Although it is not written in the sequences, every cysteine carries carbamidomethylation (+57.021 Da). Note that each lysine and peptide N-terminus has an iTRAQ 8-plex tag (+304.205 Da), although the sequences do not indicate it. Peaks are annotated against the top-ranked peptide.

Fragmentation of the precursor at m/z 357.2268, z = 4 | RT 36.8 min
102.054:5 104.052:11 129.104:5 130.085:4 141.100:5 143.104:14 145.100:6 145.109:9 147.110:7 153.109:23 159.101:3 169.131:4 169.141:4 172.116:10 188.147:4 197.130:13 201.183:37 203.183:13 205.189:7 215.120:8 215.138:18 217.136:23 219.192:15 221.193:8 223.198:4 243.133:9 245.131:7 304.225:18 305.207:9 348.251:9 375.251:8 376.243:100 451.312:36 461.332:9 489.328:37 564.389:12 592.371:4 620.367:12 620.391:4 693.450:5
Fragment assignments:
imm(E) 102.054
imm(M) 104.052
int LE-28 215.138
int LE 243.133
tag ion 305.207
a1 348.251
b1 376.243
y1 451.312
a2 461.332
b2 489.328
y2 564.389
a3 592.371
b3 620.367
Match: ALMLELK
ID confidence: 99%
Next best: nothing close
Molecular formula: C51[13C]14H116N14[15N]2O16S; Precursor error: -7.4 ppm; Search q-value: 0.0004; Taxon: Mus musculus; Neutral mass: 1424.878 Da; Order not shown by the fragments: L4-E5

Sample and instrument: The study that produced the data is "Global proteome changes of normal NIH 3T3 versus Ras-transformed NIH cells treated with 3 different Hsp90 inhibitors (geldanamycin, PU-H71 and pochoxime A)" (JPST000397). organism=Mus musculus. The sample: material: cultured fibroblast cells; time: 24 h treatment; medium: DMEM with 10% fetal bovine serum; mixed in run: normal NIH-3T3 and Ras-transformed NIH-3T3 cells treated with vehicle (DMSO), geldanamycin, PU-H71 or pochoxime A. Enzyme: trypsin. MS/MS acquired on TripleTOF 5600.